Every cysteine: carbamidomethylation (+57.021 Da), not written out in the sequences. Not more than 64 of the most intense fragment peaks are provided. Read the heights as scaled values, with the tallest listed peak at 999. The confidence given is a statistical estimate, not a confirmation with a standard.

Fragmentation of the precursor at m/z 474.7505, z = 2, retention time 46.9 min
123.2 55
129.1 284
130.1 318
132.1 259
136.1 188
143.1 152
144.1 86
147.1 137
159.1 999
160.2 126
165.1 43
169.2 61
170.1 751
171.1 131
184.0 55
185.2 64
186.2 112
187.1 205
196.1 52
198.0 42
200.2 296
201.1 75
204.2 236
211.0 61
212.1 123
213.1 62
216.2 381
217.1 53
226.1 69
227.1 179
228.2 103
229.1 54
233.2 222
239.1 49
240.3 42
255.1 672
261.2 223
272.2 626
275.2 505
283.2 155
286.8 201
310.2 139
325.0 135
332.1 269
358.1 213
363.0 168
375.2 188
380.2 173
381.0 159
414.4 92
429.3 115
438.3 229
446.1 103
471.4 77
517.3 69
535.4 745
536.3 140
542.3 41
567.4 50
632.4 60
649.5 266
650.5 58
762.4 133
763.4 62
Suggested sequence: WLNPYAGK 99%
Mods: none; Elemental formula: C46H65N11O11; Monoisotopic mass: 947.4865 Da; Mass error: -0.1 ppm; Share of listed intensity explained: 36%; Bond coverage: 7 of 7; Stretches of unproven order: none
Peak assignments:
| m/z | ion |
|---|---|
| 129.1 | y(1)-H2O |
| 130.1 | y(1)-NH3 |
| 136.1 | imm Y |
| 147.1 | y(1) |
| 186.2 | y(2)-H2O |
| 187.1 | y(2)-NH3 |
| 204.2 | y(2) |
| 272.2 | a(2) |
| 275.2 | y(3) |
| 438.3 | y(4) |
| 517.3 | y(5)-H2O |
| 535.4 | y(5) |
| 536.3 | y(5) M+1 |
| 632.4 | y(6)-NH3 |
| 649.5 | y(6) |
| 650.5 | y(6) M+1 |
| 762.4 | y(7) |
| 763.4 | y(7) M+1 |

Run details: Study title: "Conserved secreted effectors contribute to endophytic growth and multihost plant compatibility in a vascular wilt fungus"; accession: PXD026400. Species sampled: Fusarium oxysporum f. sp. lycopersici 4287. The study looks for fungal effectors (Early Root Compatibility effectors) that Fusarium oxysporum secretes during early growth on host and non-host plant roots. Secreted proteins were profiled by LC-MS/MS from apoplastic fluid of infected tomato roots or from fungal culture filtrate. Only one run, likely a culture filtrate sample, is included here. Recorded for this sample: strain: 4287; extract: secreted proteins, 3 kDa cutoff concentrate, in-gel trypsin digest. The digesting enzyme was trypsin. Spectra from LTQ Orbitrap Elite. MS2 resolution: low (0.5 m/z tolerance).